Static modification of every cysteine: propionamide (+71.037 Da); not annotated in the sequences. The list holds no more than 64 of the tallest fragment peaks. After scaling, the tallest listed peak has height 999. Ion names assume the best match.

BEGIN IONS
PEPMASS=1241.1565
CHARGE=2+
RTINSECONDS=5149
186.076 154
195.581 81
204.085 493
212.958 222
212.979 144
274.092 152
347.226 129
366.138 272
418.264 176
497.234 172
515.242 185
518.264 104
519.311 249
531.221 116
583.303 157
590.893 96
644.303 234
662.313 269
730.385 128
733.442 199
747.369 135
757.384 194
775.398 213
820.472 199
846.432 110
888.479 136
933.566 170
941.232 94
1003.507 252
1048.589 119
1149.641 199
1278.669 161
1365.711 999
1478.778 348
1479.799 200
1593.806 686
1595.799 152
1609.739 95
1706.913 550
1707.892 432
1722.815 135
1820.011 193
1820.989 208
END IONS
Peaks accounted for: {"y3": 347.226, "y4": 418.264, "y5": 519.311, "y7": 733.442, "y8": 820.472, "y9": 933.566, "y10": 1048.589, "y11": 1149.641, "y12": 1278.669, "y13": 1365.711, "y14": 1478.778, "y15": 1593.806, "y16": 1706.913, "y17": 1820.011, "b6": 515.242, "b7": 662.313, "b8": 775.398, "b9": 888.479, "b10": 1003.507, "b6-H2O": 497.234, "b7-H2O": 644.303, "b8-H2O": 757.384}
Best hit: LGSAADFLLDISETDLSTLTASIK (99%)
Elemental formula: C109H181N25O40; Precursor error: +3.5 ppm; Matched intensity: 62%; Protein: Filamin B (FLNB, E1BKX7); Position in protein: 1951-1974; Species: Bos taurus; Order taken from the database: L1-D6, T18-L19, S22-K24

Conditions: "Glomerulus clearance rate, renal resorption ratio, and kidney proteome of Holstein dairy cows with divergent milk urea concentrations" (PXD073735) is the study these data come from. The analysed material came from Bos taurus. The proteins were cleaved with trypsin. Mass spectrometer: Q Exactive HF.